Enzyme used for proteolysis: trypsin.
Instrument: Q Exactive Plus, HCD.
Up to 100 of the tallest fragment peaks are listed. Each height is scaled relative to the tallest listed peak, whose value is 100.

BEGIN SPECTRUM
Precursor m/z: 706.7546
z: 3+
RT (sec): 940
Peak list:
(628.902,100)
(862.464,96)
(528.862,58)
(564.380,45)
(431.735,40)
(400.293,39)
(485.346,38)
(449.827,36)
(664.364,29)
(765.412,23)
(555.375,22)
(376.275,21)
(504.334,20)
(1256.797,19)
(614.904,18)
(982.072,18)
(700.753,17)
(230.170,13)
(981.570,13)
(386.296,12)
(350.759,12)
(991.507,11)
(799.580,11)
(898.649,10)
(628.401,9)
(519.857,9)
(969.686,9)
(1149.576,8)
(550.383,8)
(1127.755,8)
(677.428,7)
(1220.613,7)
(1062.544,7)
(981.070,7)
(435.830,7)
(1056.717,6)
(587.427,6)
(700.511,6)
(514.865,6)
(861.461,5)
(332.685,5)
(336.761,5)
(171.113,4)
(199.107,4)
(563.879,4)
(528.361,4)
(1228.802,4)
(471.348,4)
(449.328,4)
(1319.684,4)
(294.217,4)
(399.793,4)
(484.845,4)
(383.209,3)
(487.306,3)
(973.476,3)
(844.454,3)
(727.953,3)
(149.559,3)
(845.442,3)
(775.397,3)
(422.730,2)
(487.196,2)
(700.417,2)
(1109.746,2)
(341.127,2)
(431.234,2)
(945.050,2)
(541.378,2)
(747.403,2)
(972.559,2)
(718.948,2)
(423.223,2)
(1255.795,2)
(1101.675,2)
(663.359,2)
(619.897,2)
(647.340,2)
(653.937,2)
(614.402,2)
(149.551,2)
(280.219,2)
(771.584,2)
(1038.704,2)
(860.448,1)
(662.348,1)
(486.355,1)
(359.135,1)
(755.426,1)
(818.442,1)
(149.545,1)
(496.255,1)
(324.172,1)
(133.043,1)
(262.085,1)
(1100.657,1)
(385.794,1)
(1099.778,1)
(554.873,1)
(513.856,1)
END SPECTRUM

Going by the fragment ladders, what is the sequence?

Precursor m/z 706.7546 at 3+ works out to 2117.242 Da neutral mass.

y fragments, read from the C-terminus, starting with one water and one proton (19.018):
y1 376.275: +357.257 = K(+229.16)
y2 504.334: +128.059 = Q
y3 664.364: +160.030 = C(+57.02)
y4 765.412: +101.048 = T
y5 862.464: +97.052 = P
y6 991.507: +129.043 = E
y7 1062.544: +71.037 = A
y8 1149.576: +87.032 = S
y9 1220.613: +71.037 = A
y10 1319.684: +99.071 = V
End of the y ladder to MH+: 798.57 = a stretch that the mass alone does not identify

b series | from N-terminus | start H+ (1.007):
b1 587.427: +586.420 = K(+229.16) with the terminal +229.16
b2 700.511: +113.084 = L/I
b3 799.580: +99.069 = V
b4 898.649: +99.069 = V
b5 969.686: +71.037 = A
b6 1056.717: +87.031 = S
b7 1127.755: +71.038 = A
b8 1256.797: +129.042 = E

With a calculated mass of 2117.249 Da, (+229.16)-K(+229.16)LVVASAEPTC(+57.02)QK(+229.16) is the matched peptide. Telling L from I takes more than these masses.

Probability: 0.99
Ions assigned: 133.043 imm. C(cam), 171.113 internal VA, 199.107 internal PT, 230.170 tag ion, 262.085 internal TC(+57.02), 294.217 b1 2+, 324.172 y3-NH3 2+, 332.685 y3 2+, 341.127 internal PTC(+57.02)-H2O, 350.759 b2 2+, 359.135 internal PTC(+57.02), 376.275 y1, 383.209 y4 2+, 400.293 b3 2+, 422.730 y5-H2O 2+, 423.223 y5-NH3 2+, 431.735 y5 2+, 449.827 b4 2+, 485.346 b5 2+, 487.196 internal PTC(+57.02)Q, 487.306 y2-NH3, 496.255 y6 2+, 504.334 y2, 519.857 b6-H2O 2+, 528.862 b6 2+, 555.375 b7-H2O 2+, 564.380 b7 2+, 587.427 b1, 619.897 b8-H2O 2+, 628.902 b8 2+, 647.340 y3-NH3, 664.364 y3, 677.428 b9 2+, 700.511 b2, 700.753 parent-H2O 3+, 718.948 b10-H2O 2+, 727.953 b10 2+, 747.403 y4-H2O, 765.412 y4, 771.584 a3, 799.580 b3, 844.454 y5-H2O, 845.442 y5-NH3, 862.464 y5, 898.649 b4, 969.686 b5, 991.507 y6, 1038.704 b6-H2O, 1056.717 b6, 1062.544 y7, 1109.746 b7-H2O, 1127.755 b7, 1149.576 y8, 1220.613 y9, 1228.802 a8, 1256.797 b8, 1319.684 y10